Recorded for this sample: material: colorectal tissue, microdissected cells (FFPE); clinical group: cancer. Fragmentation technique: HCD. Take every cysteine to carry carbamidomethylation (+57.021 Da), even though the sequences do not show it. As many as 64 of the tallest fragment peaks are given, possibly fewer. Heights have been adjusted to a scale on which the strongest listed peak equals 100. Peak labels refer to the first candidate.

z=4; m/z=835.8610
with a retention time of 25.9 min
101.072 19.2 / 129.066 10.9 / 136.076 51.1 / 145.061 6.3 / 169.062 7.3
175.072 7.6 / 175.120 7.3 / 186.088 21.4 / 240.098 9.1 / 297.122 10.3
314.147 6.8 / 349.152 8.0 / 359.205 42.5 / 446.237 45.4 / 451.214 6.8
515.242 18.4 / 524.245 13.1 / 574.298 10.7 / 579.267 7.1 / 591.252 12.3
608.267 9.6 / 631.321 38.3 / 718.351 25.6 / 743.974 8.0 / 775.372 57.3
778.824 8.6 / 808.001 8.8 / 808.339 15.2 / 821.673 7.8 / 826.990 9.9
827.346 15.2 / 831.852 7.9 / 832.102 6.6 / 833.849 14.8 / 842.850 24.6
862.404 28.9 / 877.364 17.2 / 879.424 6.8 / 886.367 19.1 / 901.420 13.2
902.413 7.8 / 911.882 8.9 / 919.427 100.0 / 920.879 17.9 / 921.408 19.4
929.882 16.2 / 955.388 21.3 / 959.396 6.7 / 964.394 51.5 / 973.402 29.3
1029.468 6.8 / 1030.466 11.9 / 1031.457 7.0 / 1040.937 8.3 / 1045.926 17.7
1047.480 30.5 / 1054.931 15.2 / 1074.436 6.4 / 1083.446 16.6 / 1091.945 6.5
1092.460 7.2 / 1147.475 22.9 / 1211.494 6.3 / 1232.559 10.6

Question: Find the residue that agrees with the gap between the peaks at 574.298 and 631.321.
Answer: The step is 57.023; glycine (G) has residue mass 57.021 and matches it.

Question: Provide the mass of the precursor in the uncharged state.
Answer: From (m/z − 1.00728) × 4 we get 3339.415 Da.

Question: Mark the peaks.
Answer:
y1 +R	175.120
y3 +PS	359.205
y4 +S	446.237
y5 +Q	574.298
y6 +G	631.321
y7 +S	718.351
y8 +G	775.372
y9 +S	862.404
y10 +G	919.427
y11 +Q	1047.480
y11++	524.245
y13 +GQ	1232.559
b2 +SS	175.072
b12++	591.252
b17++	778.824
b18++ +Q	842.850
b19++ +S	886.367
b20++ +S	929.882
b21++ +S	973.402
b22++ +Y	1054.931
b23++ +G	1083.446
b24++ +Q	1147.475
b25++ +Q	1211.494
b25+++	808.001
y10-H2O	901.420
y10-NH3	902.413
y10-H2O++	451.214
y11-H2O	1029.468
y11-NH3	1030.466
y11-H2O++	515.242
y12-H2O++	579.267
y13-NH3++	608.267
b18-H2O++	833.849
b19-H2O++	877.364
b20-H2O++	920.879
b21-H2O++	964.394
b22-H2O++	1045.926
b23-H2O++	1074.436
int GS	145.061
int GQ	186.088
int GQQ	314.147
int YGQ	349.152
Imm-Q	101.072
Imm-Y	136.076
b25+++ M+1	808.339

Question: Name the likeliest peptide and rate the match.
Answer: SSTGQSSSHGQHGSGSSQSSSYGQQGSGSGQSPSR, 99%

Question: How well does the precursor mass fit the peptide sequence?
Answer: Using the theoretical m/z of 835.8565, one obtains an error of +5.4 ppm.

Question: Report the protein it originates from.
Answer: Hornerin (HRNR, Q86YZ3), residues 1798 to 1832.